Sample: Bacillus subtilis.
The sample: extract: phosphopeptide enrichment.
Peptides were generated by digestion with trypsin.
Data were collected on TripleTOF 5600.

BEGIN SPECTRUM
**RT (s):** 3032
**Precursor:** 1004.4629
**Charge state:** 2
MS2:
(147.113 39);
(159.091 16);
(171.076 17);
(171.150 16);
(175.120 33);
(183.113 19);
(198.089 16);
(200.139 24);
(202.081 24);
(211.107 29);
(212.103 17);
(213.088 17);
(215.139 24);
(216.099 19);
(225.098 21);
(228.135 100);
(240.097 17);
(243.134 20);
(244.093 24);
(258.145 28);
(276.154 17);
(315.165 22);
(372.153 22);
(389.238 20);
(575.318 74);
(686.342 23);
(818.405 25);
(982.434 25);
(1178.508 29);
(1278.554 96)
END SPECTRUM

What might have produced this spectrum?
#1 LNSSTNLTEDDDQWLEK (0.99)

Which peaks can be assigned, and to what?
[(228.135, "b2"), (1278.554, "y10"), (575.318, "y4"), (147.113, "y1"), (211.107, "b2-NH3"), (258.145, "y2-H2O"), (818.405, "y6"), (200.139, "a2"), (202.081, "int NS"), (244.093, "int DQ"), (215.139, "int LT"), (686.342, "y5-NH3"), (315.165, "b3"), (389.238, "y3"), (243.134, "int LE"), (216.099, "int TN"), (276.154, "y2"), (159.091, "Imm-W"), (198.089, "int TN-H2O")]

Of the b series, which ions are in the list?
b2 and b3.

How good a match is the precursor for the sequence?
Calculated m/z 1004.4607 implies an error of +2.2 ppm.

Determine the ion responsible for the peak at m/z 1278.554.
The peak at m/z 1278.554 belongs to y10, i.e. the last 10 residues (TEDDDQWLEK), charge 1+.